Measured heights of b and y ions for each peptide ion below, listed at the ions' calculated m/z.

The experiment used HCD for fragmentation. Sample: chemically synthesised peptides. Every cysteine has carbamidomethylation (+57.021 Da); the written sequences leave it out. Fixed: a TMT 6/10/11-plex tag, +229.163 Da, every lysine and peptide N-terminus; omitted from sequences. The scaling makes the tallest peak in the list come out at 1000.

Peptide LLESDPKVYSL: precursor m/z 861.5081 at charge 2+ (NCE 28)
343.254 (180) [b1] 456.338 (110) [b2] 585.381 (130) [b3] 621.379 (90) [b7^2] 670.913 (320) [b8^2] 672.413 (30) [b4]
752.445 (320) [b9^2] 787.440 (1000) [b5] 795.961 (260) [b10^2] 838.524 (20) [y5] 935.576 (840) [y6] 1050.603 (30) [y7]
1137.635 (60) [y8] 1266.678 (50) [y9] 1379.762 (70) [y10]

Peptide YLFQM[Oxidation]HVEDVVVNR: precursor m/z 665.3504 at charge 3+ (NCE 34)
175.119 (340) [y1] 289.162 (80) [y2] 388.230 (100) [y3] 393.234 (140) [b1] 465.256 (70) [y8^2] 506.318 (360) [b2]
533.273 (390) [b6^2] 533.786 (450) [y9^2] 582.807 (140) [b7^2] 586.367 (500) [y5] 607.303 (40) [y10^2] 647.329 (110) [b8^2]
653.386 (410) [b3] 701.394 (340) [y6] 704.842 (160) [b9^2] 781.445 (520) [b4] 801.409 (40) [y13^2] 830.437 (1000) [y7]
928.480 (250) [b5] 929.505 (640) [y8] 1066.564 (130) [y9]

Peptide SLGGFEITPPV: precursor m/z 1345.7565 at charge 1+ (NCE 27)
312.192 (80) [y3] 317.202 (10) [b1] 413.239 (10) [y4] 430.286 (20) [b2] 487.308 (10) [b3] 544.329 (20) [b4]
691.398 (50) [b5] 820.440 (180) [b6] 933.524 (320) [b7] 1034.572 (1000) [b8] 1131.625 (20) [b9]

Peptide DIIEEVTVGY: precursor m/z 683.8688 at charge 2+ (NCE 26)
182.081 (151) [y1] 239.103 (197) [y2] 338.171 (121) [y3] 439.219 (76) [y4] 458.281 (30) [b2] 538.287 (30) [y5]
571.365 (273) [b3] 700.408 (394) [b4] 829.450 (1000) [b5] 928.519 (651) [b6] 1029.567 (727) [b7] 1128.635 (45) [b8]
1185.656 (121) [b9]

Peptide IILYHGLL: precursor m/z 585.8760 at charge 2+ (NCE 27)
245.186 (20) [y2] 302.207 (20) [y3] 343.254 (40) [b1] 435.276 (370) [b5^2] 439.266 (90) [y4] 456.338 (30) [b2]
463.787 (1000) [b6^2] 520.329 (680) [b7^2] 569.422 (100) [b3] 602.330 (20) [y5] 732.486 (230) [b4] 869.545 (30) [b5]

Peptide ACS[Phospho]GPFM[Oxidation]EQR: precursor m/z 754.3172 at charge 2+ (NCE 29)
175.119 (510) [y1] 301.207 (490) [b1] 303.178 (1000) [y2] 432.220 (180) [y3] 461.238 (260) [b2] 579.255 (70) [y4]
628.236 (50) [b3] 823.377 (130) [y6] 880.398 (700) [y7] 929.379 (140) [b6] 1076.414 (60) [b7] 1205.457 (110) [b8]
1333.516 (40) [b9]

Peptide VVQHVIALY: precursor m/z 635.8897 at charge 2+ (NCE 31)
182.081 (20) [y1] 295.165 (50) [y2] 347.216 (830) [b4^2] 396.750 (910) [b5^2] 428.307 (10) [b2] 453.292 (600) [b6^2]
479.286 (10) [y4] 488.811 (1000) [b7^2] 545.353 (80) [b8^2] 556.366 (130) [b3] 693.424 (140) [b4] 792.493 (70) [b5]
905.577 (20) [b6] 976.614 (10) [b7]

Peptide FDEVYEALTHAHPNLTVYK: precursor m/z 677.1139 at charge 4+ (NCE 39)
270.173 (20) [y2^2] 376.276 (460) [y1] 377.239 (30) [b1] 492.266 (220) [b2] 539.339 (1000) [y2] 600.851 (30) [y8^2]
618.639 (120) [b14^3] 621.308 (640) [b3] 636.369 (20) [y9^2] 638.407 (460) [y3] 656.334 (10) [b15^3] 704.899 (50) [y10^2]
717.859 (110) [b10^2] 720.377 (900) [b4] 739.455 (340) [y4] 753.377 (200) [b11^2] 755.422 (80) [y11^2] 811.964 (40) [y12^2]
821.907 (180) [b12^2] 847.483 (60) [y13^2] 852.539 (90) [y5] 883.440 (260) [b5] 912.004 (50) [y14^2] 927.455 (50) [b14^2]
966.582 (60) [y6] 993.536 (20) [y15^2] 1012.482 (270) [b6] 1063.635 (260) [y7] 1083.520 (200) [b7] 1196.604 (50) [b8]
1200.694 (30) [y8] 1271.731 (20) [y9] 1297.651 (40) [b9]

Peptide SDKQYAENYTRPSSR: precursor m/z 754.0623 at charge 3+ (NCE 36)
131.579 (29) [y2^2] 175.119 (500) [y1] 262.151 (71) [y2] 317.202 (86) [b1] 352.196 (57) [y6^2] 395.247 (86) [b3^2]
432.229 (686) [b2] 433.728 (86) [y7^2] 446.236 (686) [y4] 459.276 (171) [b4^2] 490.749 (1000) [y8^2] 540.808 (386) [b5^2]
555.270 (43) [y9^2] 576.327 (271) [b6^2] 590.789 (86) [y10^2] 640.848 (400) [b7^2] 672.321 (71) [y11^2] 697.869 (271) [b8^2]
703.385 (57) [y6] 779.401 (157) [b9^2] 829.925 (100) [b10^2] 866.448 (43) [y7] 907.976 (243) [b11^2] 914.979 (428) [y13^2]
980.491 (86) [y8] 1043.534 (700) [b14^2] 1280.689 (129) [b7]

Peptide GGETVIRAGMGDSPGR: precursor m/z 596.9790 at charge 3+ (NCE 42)
175.119 (360) [y1] 232.140 (40) [y2] 287.192 (30) [b1] 329.193 (170) [y3] 344.213 (50) [b2] 416.225 (1000) [y4]
471.782 (90) [b7^2] 473.256 (240) [b3] 507.301 (10) [b8^2] 531.252 (30) [y5] 535.811 (30) [b9^2] 558.783 (20) [y11^2]
574.303 (490) [b4] 588.274 (130) [y6] 601.332 (50) [b10^2] 608.317 (20) [y12^2] 629.842 (60) [b11^2] 658.841 (60) [y13^2]
673.372 (400) [b5] 687.356 (780) [b12^2] 719.314 (50) [y7] 730.872 (100) [b13^2] 751.873 (20) [y15^2] 776.336 (170) [y8]
779.398 (10) [b14^2] 786.456 (100) [b6] 807.909 (70) [b15^2] 847.373 (230) [y9]

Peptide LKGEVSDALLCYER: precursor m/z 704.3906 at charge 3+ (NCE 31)
175.119 (430) [y1] 304.162 (40) [y2] 343.254 (110) [b1] 350.760 (60) [b2^2] 379.270 (50) [b3^2] 443.792 (520) [b4^2]
467.225 (60) [y3] 493.326 (130) [b5^2] 536.842 (80) [b6^2] 594.355 (1000) [b7^2] 627.255 (120) [y4] 629.874 (740) [b8^2]
686.416 (560) [b9^2]

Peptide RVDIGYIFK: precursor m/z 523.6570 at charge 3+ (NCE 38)
193.639 (30) [b1^2] 262.176 (20) [y2^2] 300.687 (720) [b3^2] 357.229 (30) [b4^2] 376.276 (280) [y1] 385.740 (130) [b5^2]
467.271 (250) [b6^2] 523.344 (1000) [y2] 523.813 (100) [b7^2] 597.348 (30) [b8^2] 600.367 (60) [b3] 636.428 (160) [y3]
713.451 (20) [b4] 770.472 (60) [b5] 799.492 (20) [y4] 856.513 (50) [y5] 933.536 (90) [b6] 969.597 (60) [y6]
1046.620 (20) [b7] 1193.688 (10) [b8]

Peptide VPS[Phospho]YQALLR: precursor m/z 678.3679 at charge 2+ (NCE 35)
175.119 (250) [y1] 288.203 (40) [y2] 329.239 (1000) [b1] 401.287 (40) [y3] 426.291 (10) [b2] 472.324 (50) [y4]
600.383 (30) [y5] 763.446 (120) [y6] 955.449 (20) [b6] 1027.497 (30) [y8] 1068.533 (10) [b7] 1181.617 (10) [b8]

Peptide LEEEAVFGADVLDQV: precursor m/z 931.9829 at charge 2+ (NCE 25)
246.145 (200) [y2] 343.254 (20) [b1] 361.172 (150) [y3] 472.297 (20) [b2] 474.256 (110) [y4] 573.324 (30) [y5]
601.339 (20) [b3] 688.351 (20) [y6] 730.382 (60) [b4] 801.419 (230) [b5] 816.410 (30) [y8] 900.488 (1000) [b6]
963.478 (90) [y9] 1047.556 (350) [b7] 1062.547 (10) [y10] 1104.578 (90) [b8] 1175.615 (210) [b9] 1290.641 (350) [b10]
1389.710 (380) [b11] 1502.794 (230) [b12] 1617.821 (160) [b13]